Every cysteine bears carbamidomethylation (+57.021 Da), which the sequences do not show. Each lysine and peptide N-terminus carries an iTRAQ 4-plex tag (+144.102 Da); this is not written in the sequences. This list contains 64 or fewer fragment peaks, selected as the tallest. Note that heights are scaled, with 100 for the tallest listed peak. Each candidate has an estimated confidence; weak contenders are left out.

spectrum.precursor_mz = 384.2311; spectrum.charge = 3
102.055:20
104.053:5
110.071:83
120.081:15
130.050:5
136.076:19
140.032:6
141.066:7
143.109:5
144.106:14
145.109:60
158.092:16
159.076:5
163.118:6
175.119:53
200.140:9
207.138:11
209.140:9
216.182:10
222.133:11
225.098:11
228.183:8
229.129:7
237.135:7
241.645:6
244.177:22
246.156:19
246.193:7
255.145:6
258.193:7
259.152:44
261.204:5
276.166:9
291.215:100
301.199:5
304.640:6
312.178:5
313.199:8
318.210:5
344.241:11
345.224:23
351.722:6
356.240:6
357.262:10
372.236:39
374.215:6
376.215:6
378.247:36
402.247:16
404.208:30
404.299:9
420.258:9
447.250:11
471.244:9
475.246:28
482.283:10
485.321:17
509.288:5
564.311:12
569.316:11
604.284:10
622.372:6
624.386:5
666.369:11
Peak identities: y1 (175.119), y2 (246.156), y3 (345.224), y4 (482.283), y4²⁺ (241.645), y5 (569.316), y6 (666.369), b1 (259.152), b2 (372.236), b3 (485.321), y1-NH3 (158.092), y2-NH3 (229.129), a2 (344.241), imm H (110.071), intact tag (145.109)
Rank 1: NILPSHVAR (almost certain, 99%)
PTMs: only the fixed ones; Formula: C48[13C]3H87N16[15N]O13; Precursor mass error: -2.2 ppm; Matched intensity: 41%; Backbone bonds with an ion: 8 of 8; From protein: Adenylate cyclase type 8 (Adcy8, P97490); Residues the ladder does not order: none

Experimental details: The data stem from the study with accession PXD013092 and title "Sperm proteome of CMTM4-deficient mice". In terms of species, the sample is from Mus musculus. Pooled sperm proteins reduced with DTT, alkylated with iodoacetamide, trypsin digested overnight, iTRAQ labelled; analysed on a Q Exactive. Sample details: material: sperm; itraq mix: Cmtm4 knockout and wild type. Digestion of the proteins employed trypsin. Spectra were acquired on Q Exactive.